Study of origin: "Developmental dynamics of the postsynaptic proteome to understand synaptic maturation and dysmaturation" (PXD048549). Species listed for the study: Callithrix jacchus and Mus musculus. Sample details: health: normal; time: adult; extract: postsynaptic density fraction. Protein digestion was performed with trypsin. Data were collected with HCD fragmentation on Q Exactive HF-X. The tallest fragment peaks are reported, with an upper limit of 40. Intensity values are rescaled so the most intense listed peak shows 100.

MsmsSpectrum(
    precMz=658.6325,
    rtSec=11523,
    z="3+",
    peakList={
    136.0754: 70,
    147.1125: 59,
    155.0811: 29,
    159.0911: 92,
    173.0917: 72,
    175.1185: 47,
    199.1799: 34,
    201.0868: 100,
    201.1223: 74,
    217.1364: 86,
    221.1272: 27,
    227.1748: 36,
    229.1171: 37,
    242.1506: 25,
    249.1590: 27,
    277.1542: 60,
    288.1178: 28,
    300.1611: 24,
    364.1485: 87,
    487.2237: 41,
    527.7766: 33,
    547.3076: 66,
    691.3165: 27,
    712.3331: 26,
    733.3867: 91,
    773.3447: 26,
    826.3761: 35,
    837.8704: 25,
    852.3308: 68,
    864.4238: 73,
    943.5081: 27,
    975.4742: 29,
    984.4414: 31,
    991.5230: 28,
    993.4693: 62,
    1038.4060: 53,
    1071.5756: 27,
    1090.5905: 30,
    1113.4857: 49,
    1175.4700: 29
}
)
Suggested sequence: AEVEKLEHWC[Carboxymethyl]QQMER (confidence 0.99)
Chemical formula: C83H128N24O28S2; Cleavages seen: 8 of 14; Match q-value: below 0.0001; Neutral mass: 1972.876 Da; Order taken from the database: A1-E2, K5-E7, Q11-E14
Matched peaks:
y_1 +R	175.1185
y_5	691.3165
y_6 +C[Carboxymethyl]	852.3308
y_7 +W	1038.4060
y_8 +H	1175.4700
y_11(2+) +KLE	773.3447
y_12(2+) +E	837.8704
b_2 +AE	201.0868
a_2	173.0917
immonium W	159.0911